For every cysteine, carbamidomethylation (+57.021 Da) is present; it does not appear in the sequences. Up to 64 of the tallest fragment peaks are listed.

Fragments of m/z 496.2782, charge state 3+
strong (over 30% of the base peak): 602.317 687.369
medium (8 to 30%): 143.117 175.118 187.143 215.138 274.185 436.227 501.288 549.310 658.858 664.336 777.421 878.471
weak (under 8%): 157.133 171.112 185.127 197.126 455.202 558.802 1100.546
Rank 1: IGISDISRELQ(+0.98)VR
ID confidence: probable, 95%
Modified residues: deamidation on Q11 | Molecular formula: C63H111N19O22 | Precursor mass error: -1.6 ppm | Bond coverage: 7 of 12 | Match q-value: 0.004 | Precursor neutral mass: 1485.813 Da
Ions assigned: {"143.117": "a2", "171.112": "b2", "175.118": "y1", "274.185": "y2", "501.288": "y8^2", "558.802": "y9^2", "602.317": "y10^2", "658.858": "y11^2", "687.369": "y12^2"}

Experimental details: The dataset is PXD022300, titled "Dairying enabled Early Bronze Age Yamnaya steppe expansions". Sample details: organism: Homo sapiens; material: dental calculus (ancient). Digested with trypsin. Mass spectrometer used: Q Exactive HF.